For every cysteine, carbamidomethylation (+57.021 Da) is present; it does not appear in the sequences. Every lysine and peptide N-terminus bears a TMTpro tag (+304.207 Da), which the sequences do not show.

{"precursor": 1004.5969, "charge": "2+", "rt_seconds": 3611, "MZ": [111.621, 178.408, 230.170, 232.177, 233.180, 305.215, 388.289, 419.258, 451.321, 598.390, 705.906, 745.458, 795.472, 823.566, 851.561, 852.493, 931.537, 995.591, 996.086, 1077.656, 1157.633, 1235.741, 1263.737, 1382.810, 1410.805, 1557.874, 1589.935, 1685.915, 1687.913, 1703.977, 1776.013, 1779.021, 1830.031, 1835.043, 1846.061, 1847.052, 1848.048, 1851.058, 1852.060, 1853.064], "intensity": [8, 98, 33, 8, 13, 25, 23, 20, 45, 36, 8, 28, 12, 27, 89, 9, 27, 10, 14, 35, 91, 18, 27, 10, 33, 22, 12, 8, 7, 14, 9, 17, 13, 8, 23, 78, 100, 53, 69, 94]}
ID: NKPEWFFK [high, 99%]
Precursor error: +1.4 ppm | Matched intensity: 46% | Backbone bonds with an ion: 6 of 7 | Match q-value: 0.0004 | Species: Homo sapiens | Neutral mass: 2007.179 Da
Peak identities: intact tag at 305.22 | b1 at 419.26 | y1 at 451.32 | y2 at 598.39 | b6^2 at 705.91 | y3 at 745.46 | y7^2 at 795.47 | a2 at 823.57 | b2 at 851.56 | y4 at 931.54 | parent-H2O^2 at 995.59 | parent-NH3^2 at 996.09 | b4 at 1077.66 | y6 at 1157.63 | a5 at 1235.74 | b5 at 1263.74 | a6 at 1382.81 | b6 at 1410.81 | b7 at 1557.87 | y7 at 1589.94

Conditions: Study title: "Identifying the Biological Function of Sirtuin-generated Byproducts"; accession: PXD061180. The sample material stems from Homo sapiens. The sample: strain: HCT116; material: cell lysate; extract: soluble fraction after 48-58 °C heat gradient; multiplexed treatments: water control, O-acetyl-ADP-ribose, ADP-ribose, nicotinamide, NAD, AMP (1 mM each). Peptides were produced with trypsin as the protease. Instrument = Orbitrap Fusion Lumos; fragmentation = HCD.